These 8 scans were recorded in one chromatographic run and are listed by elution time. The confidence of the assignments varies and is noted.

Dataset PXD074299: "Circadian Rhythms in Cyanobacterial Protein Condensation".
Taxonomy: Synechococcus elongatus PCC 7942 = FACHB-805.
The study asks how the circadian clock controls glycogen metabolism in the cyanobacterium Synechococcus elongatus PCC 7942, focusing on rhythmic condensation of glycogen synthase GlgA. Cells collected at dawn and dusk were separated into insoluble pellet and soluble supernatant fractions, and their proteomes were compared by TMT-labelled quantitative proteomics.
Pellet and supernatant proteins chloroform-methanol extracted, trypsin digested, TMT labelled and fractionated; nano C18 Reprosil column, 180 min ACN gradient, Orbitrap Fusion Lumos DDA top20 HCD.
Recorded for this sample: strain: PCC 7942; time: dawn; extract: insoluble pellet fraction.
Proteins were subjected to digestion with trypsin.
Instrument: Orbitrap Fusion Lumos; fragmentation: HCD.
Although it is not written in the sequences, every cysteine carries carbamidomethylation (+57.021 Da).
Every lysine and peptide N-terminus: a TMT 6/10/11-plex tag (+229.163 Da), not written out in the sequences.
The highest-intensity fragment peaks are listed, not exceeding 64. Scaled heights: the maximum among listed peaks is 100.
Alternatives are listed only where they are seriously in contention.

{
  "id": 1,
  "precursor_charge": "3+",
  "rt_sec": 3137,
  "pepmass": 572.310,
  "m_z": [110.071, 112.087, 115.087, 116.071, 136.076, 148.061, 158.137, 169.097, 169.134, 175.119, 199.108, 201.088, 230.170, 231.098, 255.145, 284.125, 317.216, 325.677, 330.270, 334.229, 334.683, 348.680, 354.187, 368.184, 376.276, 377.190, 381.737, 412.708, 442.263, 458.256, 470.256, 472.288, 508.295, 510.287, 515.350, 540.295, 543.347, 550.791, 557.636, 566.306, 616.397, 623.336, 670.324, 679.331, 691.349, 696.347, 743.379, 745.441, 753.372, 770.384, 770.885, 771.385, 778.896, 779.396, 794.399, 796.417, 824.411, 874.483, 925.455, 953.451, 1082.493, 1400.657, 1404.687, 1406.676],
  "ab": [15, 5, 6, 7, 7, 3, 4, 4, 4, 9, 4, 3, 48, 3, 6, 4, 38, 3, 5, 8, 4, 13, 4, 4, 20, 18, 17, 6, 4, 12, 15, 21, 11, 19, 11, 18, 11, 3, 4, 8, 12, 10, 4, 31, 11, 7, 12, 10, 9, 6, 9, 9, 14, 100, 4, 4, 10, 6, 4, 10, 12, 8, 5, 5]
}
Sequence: SH[+15.9949]PEGAEETRK - 0.75
Observed mass: 1713.908 Da
Fragment matches:
ion	m/z
y1	376.276
y3++	317.216
y4++	381.737
y7++	510.287
y9++	623.336
b2	470.256
b4	696.347
b4++	348.680
b5	753.372
b5++	377.190
b6	824.411
b6++	412.708
b7	953.451
b8	1082.493
b10++	670.324
y2-NH3	515.350
y3-NH3	616.397
y4-NH3	745.441
y5-NH3	874.483
y10-NH3++	691.349
b5-H2O++	368.184
a2	442.263
a6	796.417
a7	925.455
p-H2O+++	566.306
int. PEG	284.125
H immonium	110.071
R-NH3 immonium	112.087
intact tag	230.170

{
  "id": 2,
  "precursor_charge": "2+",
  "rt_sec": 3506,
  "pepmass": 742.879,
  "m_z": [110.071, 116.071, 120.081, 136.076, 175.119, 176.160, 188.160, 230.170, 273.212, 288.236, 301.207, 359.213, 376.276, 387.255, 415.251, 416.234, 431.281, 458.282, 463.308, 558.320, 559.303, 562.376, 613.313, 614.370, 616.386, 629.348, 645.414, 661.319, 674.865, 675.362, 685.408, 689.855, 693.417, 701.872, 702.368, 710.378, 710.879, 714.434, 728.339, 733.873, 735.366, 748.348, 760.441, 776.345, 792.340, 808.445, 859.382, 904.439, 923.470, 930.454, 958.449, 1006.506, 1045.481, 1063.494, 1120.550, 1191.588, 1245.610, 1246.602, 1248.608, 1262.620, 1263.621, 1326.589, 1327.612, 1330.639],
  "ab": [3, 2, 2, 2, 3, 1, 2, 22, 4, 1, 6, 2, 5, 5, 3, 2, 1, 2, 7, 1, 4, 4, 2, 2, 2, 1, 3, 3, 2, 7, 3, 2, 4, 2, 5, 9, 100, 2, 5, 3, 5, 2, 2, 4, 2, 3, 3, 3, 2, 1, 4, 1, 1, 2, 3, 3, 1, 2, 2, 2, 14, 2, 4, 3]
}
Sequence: ANM[+15.9949]N[+0.9840]DMVSK - 0.90 or AN[+0.9840]M[+15.9949]NDMVSK - 0.05
Share of listed intensity explained: 61%
Bonds covered: 8 of 8
Observed mass: 1483.743 Da
Fragment matches (best match):
ion	m/z
y1	376.276
y2	463.308
y3	562.376
y4	693.417
y5	808.445
y6	923.470
b1	301.207
b2	415.251
b5	792.340
y7-CH4SO	1006.506
y8-CH4SO	1120.550
b4-CH4SO	613.313
b5-CH4SO	728.339
b6-CH4SO	859.382
b7-CH4SO	958.449
b8-CH4SO	1045.481
a1	273.212
a2	387.255
p-CH4SO++	710.879
p-H2O++	733.873
intact tag	230.170

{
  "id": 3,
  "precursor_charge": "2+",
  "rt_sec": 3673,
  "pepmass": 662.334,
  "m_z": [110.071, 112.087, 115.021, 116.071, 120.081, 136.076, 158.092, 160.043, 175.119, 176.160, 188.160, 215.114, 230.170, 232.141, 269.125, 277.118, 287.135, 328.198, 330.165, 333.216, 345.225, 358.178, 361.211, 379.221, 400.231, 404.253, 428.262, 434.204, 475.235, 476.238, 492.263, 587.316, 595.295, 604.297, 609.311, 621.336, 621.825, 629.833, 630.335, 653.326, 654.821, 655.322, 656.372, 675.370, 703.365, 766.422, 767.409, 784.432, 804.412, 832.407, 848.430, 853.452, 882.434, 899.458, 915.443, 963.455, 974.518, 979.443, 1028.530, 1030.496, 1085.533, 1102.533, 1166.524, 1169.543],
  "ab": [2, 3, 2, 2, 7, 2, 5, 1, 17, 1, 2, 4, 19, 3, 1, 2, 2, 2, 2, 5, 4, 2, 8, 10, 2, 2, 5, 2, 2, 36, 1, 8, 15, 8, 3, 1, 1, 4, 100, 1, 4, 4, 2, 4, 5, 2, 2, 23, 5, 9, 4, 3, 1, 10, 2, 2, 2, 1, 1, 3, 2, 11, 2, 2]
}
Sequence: MN[+0.9840]QVEM[+15.9949]LGR - 0.99
Share of listed intensity explained: 72%
Bonds covered: 8 of 8
Observed mass: 1322.653 Da
Fragment matches:
ion	m/z
y1	175.119
y2	232.141
y3	345.225
y4	492.263
y7	848.430
y8	963.455
b1	361.211
b2	476.238
b3	604.297
b4	703.365
b5	832.407
b6	979.443
y1-NH3	158.092
y2-NH3	215.114
y3-NH3	328.198
y4-CH4SO	428.262
y4-NH3	475.235
y6-CH4SO	656.372
y7-CH4SO	784.432
y8-CH4SO	899.458
b6-CH4SO	915.443
b7-CH4SO	1028.530
a1	333.216
a4	675.370
a5	804.412
p-CH4SO++	630.335
p-H2O++	653.326
R-NH3 immonium	112.087
intact tag	230.170

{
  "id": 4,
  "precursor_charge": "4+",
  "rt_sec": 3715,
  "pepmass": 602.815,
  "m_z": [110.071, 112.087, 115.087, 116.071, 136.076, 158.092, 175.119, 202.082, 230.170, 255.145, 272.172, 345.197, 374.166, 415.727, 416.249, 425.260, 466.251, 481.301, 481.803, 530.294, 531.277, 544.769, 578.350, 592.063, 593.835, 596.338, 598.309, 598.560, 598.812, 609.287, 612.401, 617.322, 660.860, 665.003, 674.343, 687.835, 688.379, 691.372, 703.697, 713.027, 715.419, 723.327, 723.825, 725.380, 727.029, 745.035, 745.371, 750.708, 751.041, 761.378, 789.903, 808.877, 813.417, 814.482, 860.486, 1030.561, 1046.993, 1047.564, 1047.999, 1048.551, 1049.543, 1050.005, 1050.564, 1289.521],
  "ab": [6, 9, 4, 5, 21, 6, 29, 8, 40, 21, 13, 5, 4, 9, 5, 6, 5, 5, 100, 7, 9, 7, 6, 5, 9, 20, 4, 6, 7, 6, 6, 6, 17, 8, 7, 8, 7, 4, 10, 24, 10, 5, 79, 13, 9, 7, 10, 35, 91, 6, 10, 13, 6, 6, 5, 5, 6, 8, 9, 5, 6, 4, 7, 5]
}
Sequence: WNSGREEEGGN[+0.9840]LGYKPR - 0.98
Share of listed intensity explained: 62%
Bonds covered: 13 of 16
Observed mass: 2407.231 Da
Fragment matches:
ion	m/z
y1	175.119
y2	272.172
y5++	425.260
y6++	481.803
y9++	596.338
y10++	660.860
y11++	725.380
y12++	789.903
y16+++	665.003
b1	416.249
b2	530.294
b3	617.322
b4	674.343
b5++	415.727
b7++	544.769
b8++	609.287
b11++	723.825
b13++	808.877
b15+++	713.027
y1-NH3	158.092
y2-NH3	255.145
y3-NH3	612.401
b5-NH3	813.417
p-H2O++++	598.309
p-NH3++++	598.560
int. NS	202.082
int. GYK	578.350
R-NH3 immonium	112.087
Y immonium	136.076
intact tag	230.170
p-NH3++++ isotope	598.812

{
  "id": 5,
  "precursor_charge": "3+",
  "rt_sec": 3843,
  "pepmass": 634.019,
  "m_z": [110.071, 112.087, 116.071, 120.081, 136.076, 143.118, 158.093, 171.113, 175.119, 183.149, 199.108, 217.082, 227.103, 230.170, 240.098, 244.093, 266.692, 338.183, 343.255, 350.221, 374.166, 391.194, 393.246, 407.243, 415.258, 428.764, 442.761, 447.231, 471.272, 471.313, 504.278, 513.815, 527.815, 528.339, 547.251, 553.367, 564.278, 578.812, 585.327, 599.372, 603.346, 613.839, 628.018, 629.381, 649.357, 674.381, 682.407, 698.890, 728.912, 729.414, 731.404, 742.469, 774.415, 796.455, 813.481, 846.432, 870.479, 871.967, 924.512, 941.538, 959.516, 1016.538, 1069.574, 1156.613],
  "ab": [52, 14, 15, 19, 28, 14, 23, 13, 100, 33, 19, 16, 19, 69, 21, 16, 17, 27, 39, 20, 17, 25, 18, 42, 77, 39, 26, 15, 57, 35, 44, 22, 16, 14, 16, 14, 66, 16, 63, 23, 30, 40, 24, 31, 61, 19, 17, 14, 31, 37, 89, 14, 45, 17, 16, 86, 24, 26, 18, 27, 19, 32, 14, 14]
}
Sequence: RIAENAGLN[+0.9840]GAVISER - 0.99
Share of listed intensity explained: 56%
Bonds covered: 11 of 15
Observed mass: 1899.035 Da
Fragment matches:
ion	m/z
y1	175.119
y3	391.194
y4	504.278
y5	603.346
y6	674.381
y7	731.404
y8	846.432
y9	959.516
y10	1016.538
b4++	350.221
b5	813.481
b5++	407.243
b6++	442.761
b7	941.538
b7++	471.272
b8++	527.815
b9++	585.327
b10++	613.839
b11++	649.357
b12++	698.890
y1-NH3	158.093
y3-NH3	374.166
b3-NH3	553.367
b4-NH3	682.407
b5-NH3	796.455
b7-NH3	924.512
p-H2O+++	628.018
int. GL-CO	143.118
int. GL	171.113
int. SE	217.082
int. EN	244.093
R-NH3 immonium	112.087
intact tag	230.170

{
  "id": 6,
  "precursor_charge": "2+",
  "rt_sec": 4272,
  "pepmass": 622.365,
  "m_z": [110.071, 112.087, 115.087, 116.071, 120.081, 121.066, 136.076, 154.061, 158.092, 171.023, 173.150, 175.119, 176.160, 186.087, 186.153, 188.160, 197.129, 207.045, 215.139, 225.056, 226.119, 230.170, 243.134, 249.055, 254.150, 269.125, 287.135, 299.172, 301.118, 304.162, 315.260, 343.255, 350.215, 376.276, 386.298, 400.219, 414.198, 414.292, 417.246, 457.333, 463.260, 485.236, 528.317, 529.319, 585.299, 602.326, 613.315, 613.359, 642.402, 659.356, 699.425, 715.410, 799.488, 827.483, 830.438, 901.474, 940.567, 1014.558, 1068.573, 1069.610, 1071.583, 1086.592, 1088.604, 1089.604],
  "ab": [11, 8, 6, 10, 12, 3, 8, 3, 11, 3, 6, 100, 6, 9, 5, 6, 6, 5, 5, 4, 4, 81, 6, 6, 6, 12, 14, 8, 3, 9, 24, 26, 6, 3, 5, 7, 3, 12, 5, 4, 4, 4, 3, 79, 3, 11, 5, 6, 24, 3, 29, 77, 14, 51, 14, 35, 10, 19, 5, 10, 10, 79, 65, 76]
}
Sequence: LADLGQIER - 0.99
Share of listed intensity explained: 63%
Bonds covered: 8 of 8
Observed mass: 1242.715 Da
Fragment matches:
ion	m/z
y1	175.119
y2	304.162
y3	417.246
y5	602.326
y6	715.410
y7	830.438
y8	901.474
b1	343.255
b2	414.292
b3	529.319
b4	642.402
b5	699.425
b6	827.483
b7	940.567
b8	1069.610
y1-NH3	158.092
y2-NH3	287.135
y3-NH3	400.219
y5-NH3	585.299
a1	315.260
a2	386.298
a6	799.488
p-H2O++	613.359
int. GQ	186.087
int. IE-CO	215.139
int. IE	243.134
int. LGQ	299.172
int. DLGQ	414.198
R-NH3 immonium	112.087
intact tag	230.170

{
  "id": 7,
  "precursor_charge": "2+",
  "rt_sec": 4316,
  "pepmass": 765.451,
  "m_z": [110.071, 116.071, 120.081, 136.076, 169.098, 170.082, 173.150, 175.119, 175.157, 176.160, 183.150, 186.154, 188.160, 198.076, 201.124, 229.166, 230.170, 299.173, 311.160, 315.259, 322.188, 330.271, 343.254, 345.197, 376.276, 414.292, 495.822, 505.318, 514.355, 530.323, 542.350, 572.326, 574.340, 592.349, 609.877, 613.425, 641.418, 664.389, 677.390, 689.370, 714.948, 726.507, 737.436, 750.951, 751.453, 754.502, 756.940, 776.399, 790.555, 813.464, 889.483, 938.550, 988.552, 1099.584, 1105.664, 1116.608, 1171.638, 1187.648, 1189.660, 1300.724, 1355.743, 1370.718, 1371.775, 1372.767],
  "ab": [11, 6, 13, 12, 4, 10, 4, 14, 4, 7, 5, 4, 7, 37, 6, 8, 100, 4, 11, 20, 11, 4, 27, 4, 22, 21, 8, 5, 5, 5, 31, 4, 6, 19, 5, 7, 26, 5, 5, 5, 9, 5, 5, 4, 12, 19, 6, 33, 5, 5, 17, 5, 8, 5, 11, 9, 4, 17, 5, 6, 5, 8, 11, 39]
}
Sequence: IAQVLSD[-18.0106]SEK - 0.75 or IAQVLS[-18.0106]DSEK - 0.10
Observed mass: 1528.887 Da
Fragment matches (best match):
ion	m/z
y1	376.276
y2	505.318
y3	592.349
y4	689.370
y5	776.399
y6	889.483
y7	988.552
y8	1116.608
y9	1187.648
b1	343.254
b2	414.292
b3	542.350
b4	641.418
b5	754.502
b7	938.550
y3-H2O	574.340
y8-NH3	1099.584
a1	315.259
a3	514.355
a4	613.425
a5	726.507
p-NH3++	756.940
int. LS	201.124
int. AQV	299.173
intact tag	230.170

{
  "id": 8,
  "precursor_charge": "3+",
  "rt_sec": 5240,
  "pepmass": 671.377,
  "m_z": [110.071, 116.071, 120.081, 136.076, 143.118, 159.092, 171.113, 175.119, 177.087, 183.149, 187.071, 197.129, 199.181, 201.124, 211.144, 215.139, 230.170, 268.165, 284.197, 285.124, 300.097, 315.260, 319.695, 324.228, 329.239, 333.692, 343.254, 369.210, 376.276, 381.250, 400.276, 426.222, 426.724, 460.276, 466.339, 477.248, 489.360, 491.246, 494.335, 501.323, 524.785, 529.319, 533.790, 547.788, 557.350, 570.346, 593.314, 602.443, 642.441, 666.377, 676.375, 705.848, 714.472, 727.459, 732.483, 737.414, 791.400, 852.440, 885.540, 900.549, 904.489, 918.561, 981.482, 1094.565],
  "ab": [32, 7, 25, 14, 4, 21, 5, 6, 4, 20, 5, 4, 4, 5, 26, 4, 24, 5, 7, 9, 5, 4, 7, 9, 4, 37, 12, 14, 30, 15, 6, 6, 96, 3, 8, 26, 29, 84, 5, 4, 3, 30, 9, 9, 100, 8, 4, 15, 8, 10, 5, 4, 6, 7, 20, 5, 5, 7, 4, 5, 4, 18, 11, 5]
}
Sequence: unassigned
Observed mass: 2011.109 Da